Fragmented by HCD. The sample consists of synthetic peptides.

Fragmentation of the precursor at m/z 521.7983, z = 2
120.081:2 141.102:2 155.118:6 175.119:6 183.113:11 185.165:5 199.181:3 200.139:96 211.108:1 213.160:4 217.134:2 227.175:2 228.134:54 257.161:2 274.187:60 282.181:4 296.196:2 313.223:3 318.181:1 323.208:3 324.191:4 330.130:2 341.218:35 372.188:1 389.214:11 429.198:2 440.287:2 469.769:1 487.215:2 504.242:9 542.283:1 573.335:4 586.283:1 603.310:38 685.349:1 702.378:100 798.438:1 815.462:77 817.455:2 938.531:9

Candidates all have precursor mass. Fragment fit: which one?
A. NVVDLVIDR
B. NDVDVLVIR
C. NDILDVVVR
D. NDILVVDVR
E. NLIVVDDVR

(E)
Matched b and y ions per candidate: 1 for A, 1 for B, 2 for C, 3 for D and 10 for E.

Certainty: 0.99
Ions assigned: y1 175.119 | y2 274.187 | y3 389.214 | y4 504.242 | y5 603.310 | y6 702.378 | y7 815.462 | b2 228.134 | b3 341.218 | b4 440.287 | y2-NH3 257.161 | y3-NH3 372.188 | y4-NH3 487.215 | y5-NH3 586.283 | y6-NH3 685.349 | y7-NH3 798.438 | b2-NH3 211.108 | b3-H2O 323.208 | b3-NH3 324.191 | a2 200.139 | a3 313.223 | internal-IV-CO 185.165 | internal-LI-CO 199.181 | internal-IV 213.160 | internal-LI 227.175 | internal-VDD 330.130 | internal-VVDD 429.198